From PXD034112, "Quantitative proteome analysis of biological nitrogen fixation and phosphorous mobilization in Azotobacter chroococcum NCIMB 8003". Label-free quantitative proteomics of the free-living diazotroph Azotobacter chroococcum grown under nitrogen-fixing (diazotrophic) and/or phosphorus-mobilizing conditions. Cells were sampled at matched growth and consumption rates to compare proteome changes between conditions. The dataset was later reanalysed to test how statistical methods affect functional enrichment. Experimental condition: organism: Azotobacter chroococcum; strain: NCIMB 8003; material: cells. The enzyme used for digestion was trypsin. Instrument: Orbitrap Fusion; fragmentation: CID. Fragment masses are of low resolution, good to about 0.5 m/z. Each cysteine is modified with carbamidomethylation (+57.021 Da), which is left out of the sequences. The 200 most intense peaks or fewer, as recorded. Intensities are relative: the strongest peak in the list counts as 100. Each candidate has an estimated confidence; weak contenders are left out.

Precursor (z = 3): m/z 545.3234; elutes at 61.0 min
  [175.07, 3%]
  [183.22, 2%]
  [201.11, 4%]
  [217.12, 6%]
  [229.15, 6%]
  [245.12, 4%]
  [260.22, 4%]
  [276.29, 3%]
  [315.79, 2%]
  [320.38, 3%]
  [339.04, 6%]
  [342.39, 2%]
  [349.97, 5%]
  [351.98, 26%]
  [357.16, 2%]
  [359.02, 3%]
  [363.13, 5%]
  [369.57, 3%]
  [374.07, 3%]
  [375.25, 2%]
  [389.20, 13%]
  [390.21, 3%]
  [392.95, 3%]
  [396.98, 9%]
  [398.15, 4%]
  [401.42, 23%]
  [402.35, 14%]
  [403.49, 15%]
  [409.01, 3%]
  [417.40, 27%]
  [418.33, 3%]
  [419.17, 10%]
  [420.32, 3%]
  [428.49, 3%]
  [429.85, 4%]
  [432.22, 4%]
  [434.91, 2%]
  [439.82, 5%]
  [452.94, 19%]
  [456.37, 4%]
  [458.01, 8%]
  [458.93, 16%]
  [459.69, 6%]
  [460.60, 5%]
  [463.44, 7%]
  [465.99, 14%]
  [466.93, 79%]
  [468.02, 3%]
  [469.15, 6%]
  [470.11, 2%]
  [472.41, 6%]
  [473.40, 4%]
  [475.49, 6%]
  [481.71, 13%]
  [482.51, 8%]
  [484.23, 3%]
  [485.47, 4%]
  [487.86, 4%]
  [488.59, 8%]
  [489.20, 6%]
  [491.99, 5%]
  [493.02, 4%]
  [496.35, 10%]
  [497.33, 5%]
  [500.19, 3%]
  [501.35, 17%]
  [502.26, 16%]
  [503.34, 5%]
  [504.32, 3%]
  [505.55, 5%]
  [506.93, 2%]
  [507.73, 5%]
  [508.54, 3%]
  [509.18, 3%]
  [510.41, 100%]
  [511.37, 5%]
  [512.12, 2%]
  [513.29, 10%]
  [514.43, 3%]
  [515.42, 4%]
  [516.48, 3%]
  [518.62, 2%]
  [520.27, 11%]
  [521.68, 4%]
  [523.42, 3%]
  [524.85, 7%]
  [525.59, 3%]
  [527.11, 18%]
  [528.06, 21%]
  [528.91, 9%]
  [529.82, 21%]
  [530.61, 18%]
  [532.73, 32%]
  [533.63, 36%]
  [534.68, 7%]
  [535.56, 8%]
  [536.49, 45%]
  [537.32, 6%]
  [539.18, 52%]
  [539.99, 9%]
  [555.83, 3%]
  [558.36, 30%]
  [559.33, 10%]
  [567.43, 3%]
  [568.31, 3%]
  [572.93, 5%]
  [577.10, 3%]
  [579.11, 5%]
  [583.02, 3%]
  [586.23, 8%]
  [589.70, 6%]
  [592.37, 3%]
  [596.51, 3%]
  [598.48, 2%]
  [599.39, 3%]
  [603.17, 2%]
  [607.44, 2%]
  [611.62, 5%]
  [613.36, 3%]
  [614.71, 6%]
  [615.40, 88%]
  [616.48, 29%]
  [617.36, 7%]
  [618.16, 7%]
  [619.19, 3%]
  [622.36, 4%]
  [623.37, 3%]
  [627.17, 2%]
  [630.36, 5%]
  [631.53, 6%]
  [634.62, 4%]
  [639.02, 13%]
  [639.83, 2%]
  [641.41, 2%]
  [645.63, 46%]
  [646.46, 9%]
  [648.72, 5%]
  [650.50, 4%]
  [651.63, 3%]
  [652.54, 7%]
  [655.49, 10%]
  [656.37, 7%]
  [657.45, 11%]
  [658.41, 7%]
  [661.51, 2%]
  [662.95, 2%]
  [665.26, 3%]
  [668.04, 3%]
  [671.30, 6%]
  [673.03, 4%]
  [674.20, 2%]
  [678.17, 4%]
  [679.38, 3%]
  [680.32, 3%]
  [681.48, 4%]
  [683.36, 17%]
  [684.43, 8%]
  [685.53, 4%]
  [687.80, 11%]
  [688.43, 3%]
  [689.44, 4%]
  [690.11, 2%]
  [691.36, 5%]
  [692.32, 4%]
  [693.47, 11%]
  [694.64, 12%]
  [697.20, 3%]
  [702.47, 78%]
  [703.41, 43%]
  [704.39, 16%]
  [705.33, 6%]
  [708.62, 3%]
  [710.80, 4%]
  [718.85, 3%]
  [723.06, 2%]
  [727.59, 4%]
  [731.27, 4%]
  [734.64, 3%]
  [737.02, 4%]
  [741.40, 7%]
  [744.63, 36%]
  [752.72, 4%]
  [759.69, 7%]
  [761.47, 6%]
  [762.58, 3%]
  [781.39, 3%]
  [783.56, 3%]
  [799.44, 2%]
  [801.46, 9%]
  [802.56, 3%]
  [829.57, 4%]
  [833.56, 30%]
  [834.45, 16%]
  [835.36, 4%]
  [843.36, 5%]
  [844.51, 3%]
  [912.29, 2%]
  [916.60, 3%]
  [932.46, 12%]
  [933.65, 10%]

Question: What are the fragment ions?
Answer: {"510.41": "b9++", "615.40": "y7", "466.93": "b8++", "702.47": "y8", "536.49": "b4", "703.41": "y8 isotope", "744.63": "b15++", "558.36": "y6", "833.56": "b7", "616.48": "y7 isotope", "417.40": "b7++", "351.98": "y8++", "401.42": "y9++", "529.82": "b10-H2O++", "834.45": "b7 isotope", "465.99": "y10++", "402.35": "y4", "389.20": "b3", "932.46": "b8", "559.33": "y6 isotope", "801.46": "y9", "537.32": "b4 isotope", "260.22": "y2", "390.21": "b3 isotope", "802.56": "y9 isotope"}

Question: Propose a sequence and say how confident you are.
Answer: FKLFPAEVSGGVAAIK
Confidence in the match: 0.99
Other candidates: none in contention

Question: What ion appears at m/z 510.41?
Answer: Peak m/z 510.41 -> b9++: the first 9 residues (FKLFPAEVS), charge 2+.

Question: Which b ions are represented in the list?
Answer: b3, b4, b7, b8, b9 and b15.

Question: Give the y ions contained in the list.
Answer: y2, y4, y6, y7, y8, y9 and y10.

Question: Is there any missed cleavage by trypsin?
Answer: 1, C-terminal to K2.